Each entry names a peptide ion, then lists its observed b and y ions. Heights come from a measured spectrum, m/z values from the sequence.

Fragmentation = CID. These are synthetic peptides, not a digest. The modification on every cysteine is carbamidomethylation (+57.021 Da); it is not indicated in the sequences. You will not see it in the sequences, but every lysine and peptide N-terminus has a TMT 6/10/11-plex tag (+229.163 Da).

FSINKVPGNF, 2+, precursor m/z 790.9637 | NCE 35
1204.689 (11)(y9)  1147.724 (67)(b6)  1117.657 (6)(y8)  1048.656 (16)(b5)  1004.573 (12)(y7)  890.530 (7)(y6)  708.424 (68)(b9^2+)  691.398 (7)(b4)
651.403 (10)(b8^2+)  622.892 (2)(b7^2+)  577.355 (7)(b3)  574.366 (100)(b6^2+)  559.332 (6)(y8^2+)  533.272 (4)(y5)  524.831 (56)(b5^2+)  464.271 (9)(b2)
434.203 (22)(y4)  377.239 (7)(b1)

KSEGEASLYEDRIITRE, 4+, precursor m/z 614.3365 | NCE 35
934.455 (11)(y16^2+)  890.939 (6)(y15^2+)  834.430 (61)(b11^2+)  826.418 (25)(y14^2+)  797.907 (3)(y13^2+)  776.917 (92)(b10^2+)  733.386 (22)(y12^2+)  717.728 (19)(b15^3+)
712.395 (44)(b9^2+)  697.867 (11)(y11^2+)  684.046 (22)(b14^3+)  674.460 (8)(b2)  646.351 (11)(b13^3+)  631.377 (42)(y5)  630.864 (28)(b8^2+)  623.306 (6)(y16^3+)
597.809 (3)(y9^2+)  594.295 (6)(y15^3+)  587.428 (6)(b1)  574.322 (64)(b7^2+)  532.274 (6)(y13^3+)  530.806 (22)(b6^2+)  518.293 (17)(y4)  495.287 (17)(b5^2+)
451.756 (100)(y7^2+)  430.766 (6)(b4^2+)  405.209 (6)(y3)  402.255 (14)(b3^2+)  394.243 (75)(y6^2+)  294.218 (6)(b1^2+)

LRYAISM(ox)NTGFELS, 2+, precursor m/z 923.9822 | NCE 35
914.392 (11)(y8)  871.461 (43)(b13^2+)  846.540 (18)(b5)  814.919 (100)(b12^2+)  750.398 (11)(b11^2+)  733.456 (7)(b4)  676.863 (7)(b10^2+)  662.419 (14)(b3)
648.353 (4)(b9^2+)

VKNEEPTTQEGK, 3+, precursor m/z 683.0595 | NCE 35
1361.675 (1)(y10)  1357.773 (1)(b8)  1256.725 (5)(b7)  1155.677 (1)(b6)  1118.589 (7)(y8)  1058.625 (27)(b5)  989.547 (43)(y7)  929.582 (7)(b4)
892.494 (10)(y6)  859.970 (21)(y11^2+)  836.451 (4)(b11^2+)  807.941 (32)(b10^2+)  800.539 (2)(b3)  791.446 (16)(y5)  743.419 (21)(b9^2+)  690.398 (9)(y4)
628.866 (39)(b7^2+)  624.319 (2)(y9^2+)  578.342 (13)(b6^2+)  562.340 (27)(y3)  559.798 (1)(y8^2+)  529.816 (100)(b5^2+)  495.277 (10)(y7^2+)  465.295 (36)(b4^2+)
446.750 (1)(y6^2+)  433.297 (52)(y2)  400.773 (4)(b3^2+)  396.227 (1)(y5^2+)  376.276 (20)(y1)  343.752 (4)(b2^2+)  329.239 (3)(b1)

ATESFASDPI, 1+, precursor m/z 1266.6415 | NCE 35
1135.547 (2)(b9)  1038.494 (100)(b8)  923.467 (8)(b7)  836.435 (10)(b6)  765.398 (7)(b5)  618.330 (3)(b4)  531.298 (4)(b3)

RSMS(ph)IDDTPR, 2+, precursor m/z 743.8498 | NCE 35
1312.581 (6)(b9)  1215.528 (6)(b8)  1114.480 (73)(b7)  1101.428 (9)(y9)  1014.396 (3)(y8)  999.453 (54)(b6)  884.426 (7)(b5)  883.356 (8)(y7)
771.342 (3)(b4)  716.357 (40)(y6)  656.794 (18)(b9^2+)  608.268 (7)(b8^2+)  604.344 (11)(b3)  603.273 (15)(y5)  551.218 (4)(y9^2+)  507.702 (3)(y8^2+)
500.230 (6)(b6^2+)  488.246 (65)(y4)  473.303 (11)(b2)  442.717 (4)(b5^2+)  386.271 (15)(b1)  373.219 (100)(y3)  358.682 (3)(y6^2+)  302.140 (2)(y5^2+)
272.172 (30)(y2)

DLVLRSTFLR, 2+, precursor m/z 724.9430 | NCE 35
1274.767 (10)(b9)  1161.683 (1)(b8)  1104.689 (4)(y9)  913.567 (1)(b6)  826.535 (2)(b5)  779.452 (1)(y6)  670.434 (4)(b4)  637.887 (7)(b9^2+)
623.351 (5)(y5)  581.345 (2)(b8^2+)  557.350 (4)(b3)  552.848 (100)(y9^2+)  536.319 (2)(y4)  458.281 (2)(b2)  457.287 (1)(b6^2+)  435.271 (1)(y3)
345.197 (6)(b1)

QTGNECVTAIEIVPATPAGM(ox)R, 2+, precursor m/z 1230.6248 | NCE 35
1913.984 (7)(b16)  1644.846 (100)(b13)  1545.778 (47)(b12)  1442.767 (7)(y14)  1432.694 (33)(b11)  1303.651 (40)(b10)  1270.682 (7)(y12)  1190.567 (53)(b9)
1157.598 (20)(y11)  1119.530 (13)(b8)  1028.556 (13)(y10)  1018.482 (20)(b7)  919.414 (13)(b6)  915.472 (13)(y9)  851.437 (27)(y16^2+)  816.403 (60)(y8)
759.383 (20)(b5)

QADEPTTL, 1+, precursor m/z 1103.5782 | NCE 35
972.484 (25)(b7)  871.436 (16)(b6)  770.388 (4)(b5)  673.335 (93)(b4)  544.293 (100)(b3)  431.250 (1)(y4)  429.266 (9)(b2)  358.229 (10)(b1)

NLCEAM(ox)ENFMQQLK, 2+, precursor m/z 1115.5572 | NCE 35
1854.839 (11)(b13)  1773.817 (11)(y12)  1613.786 (11)(y11)  1485.637 (22)(b10)  1484.744 (22)(y10)  1354.597 (11)(b9)  1266.671 (11)(y8)  1137.629 (22)(y7)
1093.486 (100)(b7)  964.443 (11)(b6)  876.517 (22)(y5)  817.408 (33)(b5)  746.370 (33)(b4)  745.477 (11)(y4)  617.328 (22)(b3)  489.360 (22)(y2)
376.276 (22)(y1)

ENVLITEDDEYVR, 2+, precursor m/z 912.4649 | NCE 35
1649.811 (11)(b12)  1550.742 (9)(b11)  1465.717 (28)(y12)  1387.679 (24)(b10)  1351.674 (14)(y11)  1258.636 (72)(b9)  1252.606 (48)(y10)  1143.609 (73)(b8)
1139.521 (53)(y9)  1028.583 (25)(b7)  1026.438 (58)(y8)  925.390 (9)(y7)  899.540 (17)(b6)  798.492 (86)(b5)  796.347 (26)(y6)  685.408 (87)(b4)
681.320 (100)(y5)  572.324 (51)(b3)  570.264 (15)(y9^2+)  566.293 (96)(y4)  473.256 (35)(b2)  437.251 (18)(y3)  359.213 (23)(b1)  274.187 (2)(y2)

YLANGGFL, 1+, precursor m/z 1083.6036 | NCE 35
952.509 (100)(b7)  805.441 (54)(b6)  748.419 (25)(b5)  691.377 (45)(y7)  578.293 (2)(y6)  577.355 (37)(b3)  507.256 (2)(y5)  506.318 (35)(b2)
393.234 (24)(b1)

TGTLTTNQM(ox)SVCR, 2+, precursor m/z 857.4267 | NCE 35
1539.734 (36)(b12)  1383.635 (39)(y12)  1379.704 (30)(b11)  1326.614 (15)(y11)  1280.635 (15)(b10)  1225.566 (33)(y10)  1193.603 (30)(b9)  1112.482 (79)(y9)
1046.568 (64)(b8)  1011.435 (39)(y8)  918.509 (45)(b7)  910.387 (24)(y7)  804.466 (76)(b6)  796.344 (33)(y6)  703.419 (91)(b5)  692.321 (15)(y12^2+)
668.285 (18)(y5)  663.811 (15)(y11^2+)  613.287 (6)(y10^2+)  602.371 (100)(b4)  556.745 (9)(y9^2+)  521.250 (30)(y4)  506.221 (6)(y8^2+)  489.287 (88)(b3)
455.697 (9)(y7^2+)  434.218 (12)(y3)  388.239 (24)(b2)  335.150 (15)(y2)  331.218 (27)(b1)